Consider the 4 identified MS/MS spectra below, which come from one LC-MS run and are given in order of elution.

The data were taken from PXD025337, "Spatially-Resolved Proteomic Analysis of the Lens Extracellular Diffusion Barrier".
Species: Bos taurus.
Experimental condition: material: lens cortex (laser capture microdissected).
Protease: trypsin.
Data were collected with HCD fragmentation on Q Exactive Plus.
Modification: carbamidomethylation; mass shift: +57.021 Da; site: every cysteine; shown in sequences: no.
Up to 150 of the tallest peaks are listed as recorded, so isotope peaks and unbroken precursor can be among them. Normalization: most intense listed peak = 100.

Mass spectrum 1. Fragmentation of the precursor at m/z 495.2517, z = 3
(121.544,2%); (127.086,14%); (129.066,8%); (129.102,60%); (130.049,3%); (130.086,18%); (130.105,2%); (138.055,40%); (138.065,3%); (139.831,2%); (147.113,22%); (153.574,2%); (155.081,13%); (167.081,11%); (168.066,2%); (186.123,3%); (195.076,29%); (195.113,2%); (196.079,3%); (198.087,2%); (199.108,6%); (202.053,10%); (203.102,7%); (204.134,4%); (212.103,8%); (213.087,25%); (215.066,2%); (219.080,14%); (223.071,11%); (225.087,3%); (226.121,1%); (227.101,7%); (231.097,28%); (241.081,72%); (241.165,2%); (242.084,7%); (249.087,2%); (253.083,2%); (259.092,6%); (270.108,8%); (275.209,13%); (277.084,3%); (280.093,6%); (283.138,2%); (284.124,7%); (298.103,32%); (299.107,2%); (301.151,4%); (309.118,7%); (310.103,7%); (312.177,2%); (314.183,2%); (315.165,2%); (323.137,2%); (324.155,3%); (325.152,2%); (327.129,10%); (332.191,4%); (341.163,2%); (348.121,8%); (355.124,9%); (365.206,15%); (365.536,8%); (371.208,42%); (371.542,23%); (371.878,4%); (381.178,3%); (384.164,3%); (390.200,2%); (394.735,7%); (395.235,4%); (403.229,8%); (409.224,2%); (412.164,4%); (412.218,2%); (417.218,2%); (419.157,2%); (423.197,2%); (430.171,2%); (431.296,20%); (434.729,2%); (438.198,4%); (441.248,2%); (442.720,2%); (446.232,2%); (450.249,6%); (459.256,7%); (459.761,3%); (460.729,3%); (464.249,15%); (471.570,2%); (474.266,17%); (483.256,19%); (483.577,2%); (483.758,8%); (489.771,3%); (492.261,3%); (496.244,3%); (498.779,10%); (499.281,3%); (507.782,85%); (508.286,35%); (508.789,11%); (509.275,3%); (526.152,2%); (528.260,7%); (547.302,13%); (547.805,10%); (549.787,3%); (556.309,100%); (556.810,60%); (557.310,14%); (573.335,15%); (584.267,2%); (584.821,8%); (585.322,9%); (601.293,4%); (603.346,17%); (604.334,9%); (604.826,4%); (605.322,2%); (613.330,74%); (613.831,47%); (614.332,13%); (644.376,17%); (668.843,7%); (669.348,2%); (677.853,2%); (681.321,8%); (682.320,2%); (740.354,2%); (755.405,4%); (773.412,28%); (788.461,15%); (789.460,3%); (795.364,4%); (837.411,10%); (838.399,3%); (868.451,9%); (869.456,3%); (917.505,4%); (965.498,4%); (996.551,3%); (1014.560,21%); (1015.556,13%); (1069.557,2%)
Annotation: 556.309 -> y11++, 507.782 -> y10++, 613.330 -> y13++, 241.081 -> b2-H2O+, 129.102 -> y1-H2O+, 556.810 -> y11++ isotope, 613.831 -> y13++ isotope, 508.286 -> y10++ isotope, 298.103 -> b3-H2O+, 231.097 -> a2+, 147.113 -> y1+, 1014.560 -> y10+, 431.296 -> y4+, 130.086 -> y1-NH3+, 603.346 -> y6+, 788.461 -> y8+, 127.086 -> int. GP-CO, 557.310 -> y11++ 2nd isotope, 614.332 -> y13++ 2nd isotope, 155.081 -> int. GP, 1015.556 -> y10+ isotope, 547.302 -> y11-H2O++, 275.209 -> y2+, 508.789 -> y10++ 2nd isotope, 498.779 -> y10-H2O++, 547.805 -> y11-H2O++ isotope, 585.322 -> y12++ isotope, 355.124 -> b4-H2O+, 212.103 -> int. GGP, 584.821 -> y12++, 394.735 -> y8++, 284.124 -> int. PEG, 227.101 -> int. PE, 242.084 -> b2-H2O+ isotope, 668.843 -> y14-H2O++, 459.256 -> y9++, 259.092 -> b2+, 450.249 -> y9-H2O++, 199.108 -> int. PE-CO, 917.505 -> y9+, 395.235 -> y8++ isotope, 301.151 -> int. KGD, 459.761 -> y9++ isotope, 499.281 -> y10-H2O++ isotope, 324.155 -> int. PPE, 509.275 -> int. PPEGK, 996.551 -> y10-H2O+, 186.123 -> int. GK, 789.460 -> y8+ isotope, 381.178 -> int. GPPE, 409.224 -> y13+++, 315.165 -> int. EGK, 677.853 -> y14++, 299.107 -> b3-H2O+ isotope, 584.267 -> int. PEGKGD, 669.348 -> y14-H2O++ isotope, 130.105 -> y1-H2O+ isotope, 195.113 -> int. PP, 412.218 -> int. PEGK
Match: EEGGPPEGKGDGVKK
Certainty: secure
Neutral mass: 1482.733 Da; Order not fixed by the main ion series: G8-K9, G10-D11, G12-V13

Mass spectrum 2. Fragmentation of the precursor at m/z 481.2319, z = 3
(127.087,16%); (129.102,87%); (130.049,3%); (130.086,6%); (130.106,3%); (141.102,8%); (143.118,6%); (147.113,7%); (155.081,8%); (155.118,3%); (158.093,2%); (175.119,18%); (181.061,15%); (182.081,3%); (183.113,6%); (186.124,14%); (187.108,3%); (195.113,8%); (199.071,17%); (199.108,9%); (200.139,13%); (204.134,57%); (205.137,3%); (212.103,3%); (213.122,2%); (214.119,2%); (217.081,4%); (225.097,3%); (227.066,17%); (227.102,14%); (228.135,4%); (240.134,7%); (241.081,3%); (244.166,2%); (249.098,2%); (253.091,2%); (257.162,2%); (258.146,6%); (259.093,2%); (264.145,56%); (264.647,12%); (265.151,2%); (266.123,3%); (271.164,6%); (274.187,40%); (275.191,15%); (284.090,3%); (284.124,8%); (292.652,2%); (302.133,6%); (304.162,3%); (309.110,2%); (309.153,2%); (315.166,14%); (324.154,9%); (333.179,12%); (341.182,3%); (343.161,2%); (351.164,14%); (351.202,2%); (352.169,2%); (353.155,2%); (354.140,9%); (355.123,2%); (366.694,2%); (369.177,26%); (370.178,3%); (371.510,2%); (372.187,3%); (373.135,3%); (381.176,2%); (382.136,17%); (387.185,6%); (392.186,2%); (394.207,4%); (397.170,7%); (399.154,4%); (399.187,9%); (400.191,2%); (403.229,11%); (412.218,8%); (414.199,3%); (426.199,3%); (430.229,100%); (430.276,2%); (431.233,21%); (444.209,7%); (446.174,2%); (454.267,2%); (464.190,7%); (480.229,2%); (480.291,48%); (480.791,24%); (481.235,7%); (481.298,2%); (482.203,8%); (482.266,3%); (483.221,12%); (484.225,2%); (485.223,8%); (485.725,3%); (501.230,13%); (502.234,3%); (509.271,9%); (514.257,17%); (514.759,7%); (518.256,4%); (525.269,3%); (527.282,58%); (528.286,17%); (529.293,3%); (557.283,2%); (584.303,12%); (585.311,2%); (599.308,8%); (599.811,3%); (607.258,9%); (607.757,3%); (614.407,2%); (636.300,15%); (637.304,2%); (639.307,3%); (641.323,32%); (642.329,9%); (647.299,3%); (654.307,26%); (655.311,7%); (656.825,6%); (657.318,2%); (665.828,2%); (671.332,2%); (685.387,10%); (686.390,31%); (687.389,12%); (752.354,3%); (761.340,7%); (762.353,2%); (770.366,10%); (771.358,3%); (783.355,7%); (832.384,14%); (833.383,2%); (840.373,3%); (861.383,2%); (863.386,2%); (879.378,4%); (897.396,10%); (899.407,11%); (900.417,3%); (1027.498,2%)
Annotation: 430.229 -> y4+, 129.102 -> y1-H2O+, 527.282 -> y5+, 204.134 -> y2+, 264.145 -> y5++, 641.323 -> y7+, 369.177 -> int. KEE-H2O, 654.307 -> b6-H2O+, 431.233 -> y4+ isotope, 528.286 -> y5+ isotope, 514.257 -> y10++, 227.066 -> b2-H2O+, 127.087 -> int. GP-CO, 186.124 -> y2-H2O+, 227.102 -> int. PE, 315.166 -> y3-H2O+, 264.647 -> y5++ isotope, 584.303 -> y6+, 333.179 -> y3+, 899.407 -> y9+, 897.396 -> b9-H2O+, 770.366 -> y8+, 509.271 -> y5-H2O+, 642.329 -> y7+ isotope, 199.108 -> int. PE-CO, 324.154 -> int. PPE, 284.124 -> int. PEG, 155.081 -> int. GP, 195.113 -> int. PP, 412.218 -> y4-H2O+, 599.308 -> y12++, 514.759 -> y10++ isotope, 397.170 -> b4-H2O+, 783.355 -> b7-H2O+, 444.209 -> int. KEEG, 481.235 -> precursor+++, 147.113 -> y1+, 240.134 -> int. KE-H2O, 655.311 -> b6-H2O+ isotope, 387.185 -> int. KEE, 656.825 -> y13++, 130.086 -> y1-NH3+, 258.146 -> int. KE, 217.081 -> a2+, 130.106 -> y1-H2O+ isotope, 205.137 -> y2+ isotope, 212.103 -> int. GGP, 373.135 -> int. EEGG, 370.178 -> int. KEE-H2O isotope, 284.090 -> b3-H2O+, 599.811 -> y12++ isotope, 241.081 -> int. EE-H2O, 525.269 -> b5-H2O+, 529.293 -> y5+ 2nd isotope, 187.108 -> y2-NH3+, 900.417 -> y9+ isotope, 840.373 -> b8-H2O+, 752.354 -> y8-H2O+, 259.093 -> int. EE, 585.311 -> y6+ isotope, 381.176 -> int. GPPE, 292.652 -> y6++, 309.153 -> int. GGPP, 1027.498 -> y10+, 265.151 -> y5++ 2nd isotope
Match: EDGLKEEGGPPEGK
Certainty: secure
Neutral mass: 1440.674 Da; Order not fixed by the main ion series: G3-L4

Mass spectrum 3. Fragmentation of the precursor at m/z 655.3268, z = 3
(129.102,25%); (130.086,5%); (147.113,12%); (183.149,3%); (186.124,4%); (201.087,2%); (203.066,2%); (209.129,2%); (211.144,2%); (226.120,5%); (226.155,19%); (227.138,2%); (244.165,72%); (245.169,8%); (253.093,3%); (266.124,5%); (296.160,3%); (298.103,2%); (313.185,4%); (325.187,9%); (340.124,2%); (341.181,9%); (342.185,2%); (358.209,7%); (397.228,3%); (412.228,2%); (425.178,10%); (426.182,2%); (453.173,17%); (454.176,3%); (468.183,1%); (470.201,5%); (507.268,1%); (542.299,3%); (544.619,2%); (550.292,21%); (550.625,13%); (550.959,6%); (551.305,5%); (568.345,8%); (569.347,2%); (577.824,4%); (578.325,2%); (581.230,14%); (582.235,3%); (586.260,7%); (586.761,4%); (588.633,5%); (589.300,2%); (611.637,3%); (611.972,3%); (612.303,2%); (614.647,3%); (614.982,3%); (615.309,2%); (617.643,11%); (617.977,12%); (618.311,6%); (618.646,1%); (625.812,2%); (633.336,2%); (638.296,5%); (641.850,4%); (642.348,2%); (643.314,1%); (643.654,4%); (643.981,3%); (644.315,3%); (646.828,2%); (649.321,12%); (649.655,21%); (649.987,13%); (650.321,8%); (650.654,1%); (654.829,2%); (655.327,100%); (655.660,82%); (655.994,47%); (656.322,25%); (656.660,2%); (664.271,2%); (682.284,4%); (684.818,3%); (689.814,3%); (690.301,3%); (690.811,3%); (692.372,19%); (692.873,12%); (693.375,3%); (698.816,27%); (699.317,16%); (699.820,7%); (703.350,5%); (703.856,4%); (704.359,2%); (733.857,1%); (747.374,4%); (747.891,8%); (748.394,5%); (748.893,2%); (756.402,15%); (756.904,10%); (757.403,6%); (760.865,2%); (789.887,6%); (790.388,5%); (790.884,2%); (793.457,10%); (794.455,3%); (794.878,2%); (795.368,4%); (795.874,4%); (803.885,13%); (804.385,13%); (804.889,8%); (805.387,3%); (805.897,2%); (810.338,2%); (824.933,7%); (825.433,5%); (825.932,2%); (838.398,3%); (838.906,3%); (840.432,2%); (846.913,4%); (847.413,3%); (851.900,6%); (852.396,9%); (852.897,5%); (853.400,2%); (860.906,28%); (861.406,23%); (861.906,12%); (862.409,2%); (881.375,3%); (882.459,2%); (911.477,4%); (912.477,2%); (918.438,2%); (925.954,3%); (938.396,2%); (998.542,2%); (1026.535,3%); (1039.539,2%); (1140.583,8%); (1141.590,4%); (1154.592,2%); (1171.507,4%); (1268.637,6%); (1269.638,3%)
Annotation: 655.327 -> precursor+++, 655.660 -> precursor+++ isotope, 244.165 -> y2+, 655.994 -> precursor+++ 2nd isotope, 860.906 -> b16++, 698.816 -> b13++, 129.102 -> y1-H2O+, 861.406 -> b16++ isotope, 649.655 -> precursor-NH3+++, 226.155 -> y2-H2O+, 699.317 -> b13++ isotope, 803.885 -> b15++, 649.987 -> precursor-NH3+++ isotope, 804.385 -> b15++ isotope, 147.113 -> y1+, 861.906 -> b16++ 2nd isotope, 649.321 -> precursor-H2O+++, 793.457 -> y7+, 852.396 -> b16-NH3++, 325.187 -> int. PLN, 341.181 -> y3-NH3+, 568.345 -> y5+, 650.321 -> precursor-NH3+++ 2nd isotope, 245.169 -> y2+ isotope, 804.889 -> b15++ 2nd isotope, 358.209 -> y3+, 586.260 -> b11++, 699.820 -> b13++ 2nd isotope, 851.900 -> b16-H2O++, 130.086 -> y1-NH3+, 226.120 -> int. PQ, 266.124 -> int. HQ, 852.897 -> b16-NH3++ isotope, 795.874 -> b15-NH3++ isotope, 586.761 -> b11++ isotope, 1171.507 -> b11+, 186.124 -> int. GK, 795.368 -> b15-NH3++, 253.093 -> int. DH, 794.455 -> y7+ isotope, 805.387 -> b15++ 3rd isotope, 689.814 -> b13-H2O++, 397.228 -> y7++, 690.301 -> b13-NH3++, 183.149 -> int. PL-CO, 862.409 -> b16++ 3rd isotope, 203.066 -> int. SD, 569.347 -> y5+ isotope, 853.400 -> b16-NH3++ 2nd isotope, 340.124 -> int. SDH, 211.144 -> int. PL, 794.878 -> b15-H2O++, 342.185 -> y3-NH3+ isotope, 227.138 -> y2-NH3+, 468.183 -> int. SDHQ, 650.654 -> precursor-NH3+++ 3rd isotope
Match: M(+15.99)ASDHQTQAGKPQPLNPK
Certainty: probable
Neutral mass: 1962.959 Da; Order not fixed by the main ion series: M1-K11, P12-Q13, P14-L15

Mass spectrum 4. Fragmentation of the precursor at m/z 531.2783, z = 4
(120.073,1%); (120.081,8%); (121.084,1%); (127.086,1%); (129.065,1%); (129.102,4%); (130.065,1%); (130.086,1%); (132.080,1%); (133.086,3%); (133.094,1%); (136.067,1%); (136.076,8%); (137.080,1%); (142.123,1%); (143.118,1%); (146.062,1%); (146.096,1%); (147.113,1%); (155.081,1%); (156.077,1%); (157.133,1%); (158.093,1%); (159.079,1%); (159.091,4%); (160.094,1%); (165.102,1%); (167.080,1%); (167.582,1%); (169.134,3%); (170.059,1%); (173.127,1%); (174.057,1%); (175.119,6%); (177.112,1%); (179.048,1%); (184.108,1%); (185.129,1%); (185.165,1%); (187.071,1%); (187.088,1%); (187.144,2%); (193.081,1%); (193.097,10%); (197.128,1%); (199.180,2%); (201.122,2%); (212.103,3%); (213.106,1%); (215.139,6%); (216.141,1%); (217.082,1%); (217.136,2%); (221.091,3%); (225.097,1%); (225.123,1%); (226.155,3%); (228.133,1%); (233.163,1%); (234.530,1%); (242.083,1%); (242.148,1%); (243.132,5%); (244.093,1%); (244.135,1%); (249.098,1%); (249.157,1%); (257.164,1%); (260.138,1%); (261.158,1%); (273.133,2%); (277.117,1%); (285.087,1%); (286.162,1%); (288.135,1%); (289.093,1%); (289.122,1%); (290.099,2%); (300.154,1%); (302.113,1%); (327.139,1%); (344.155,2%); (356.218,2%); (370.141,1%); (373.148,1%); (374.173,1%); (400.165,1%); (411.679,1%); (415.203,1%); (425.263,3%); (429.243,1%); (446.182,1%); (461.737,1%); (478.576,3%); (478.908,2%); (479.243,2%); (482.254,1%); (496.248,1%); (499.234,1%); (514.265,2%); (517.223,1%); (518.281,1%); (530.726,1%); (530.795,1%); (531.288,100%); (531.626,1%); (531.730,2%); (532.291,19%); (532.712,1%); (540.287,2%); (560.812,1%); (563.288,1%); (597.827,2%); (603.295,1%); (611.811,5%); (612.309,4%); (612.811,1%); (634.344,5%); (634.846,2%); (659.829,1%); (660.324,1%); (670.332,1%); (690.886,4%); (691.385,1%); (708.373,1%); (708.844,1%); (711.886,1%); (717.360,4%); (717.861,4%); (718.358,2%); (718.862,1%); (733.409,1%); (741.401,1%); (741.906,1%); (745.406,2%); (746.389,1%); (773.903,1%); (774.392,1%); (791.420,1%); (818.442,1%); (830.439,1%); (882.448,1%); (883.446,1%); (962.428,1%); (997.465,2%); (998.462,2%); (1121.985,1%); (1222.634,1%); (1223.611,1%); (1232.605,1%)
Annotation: 193.097 -> a2+, 136.076 -> Imm-Y, 175.119 -> y1+, 611.811 -> y10++, 717.861 -> y12++ isotope, 717.360 -> y12++, 612.309 -> y10++ isotope, 478.576 -> y12+++, 221.091 -> b2+, 425.263 -> y3+, 478.908 -> y12+++ isotope, 997.465 -> y8+, 356.218 -> int. LEL, 718.358 -> y12++ 2nd isotope, 479.243 -> y12+++ 2nd isotope, 540.287 -> y4+, 998.462 -> y8+ isotope, 612.811 -> y10++ 2nd isotope, 660.324 -> y11-NH3++, 882.448 -> y7+, 718.862 -> y12++ 3rd isotope, 708.844 -> y12-NH3++, 1223.611 -> b11-NH3+, 659.829 -> y11-H2O++, 830.439 -> y14++, 499.234 -> y8++, 883.446 -> y7+ isotope, 563.288 -> y9++, 1222.634 -> y10+, 773.903 -> y13++, 137.080 -> Imm-Y isotope, 603.295 -> y10-NH3++, 158.093 -> y1-NH3+
Match: GYLELIPNPKDNEVDHIR
Certainty: secure
Neutral mass: 2121.084 Da; Order not fixed by the main ion series: G1-Y2, L3-E4, P7-N8, N12-V14, H16-I17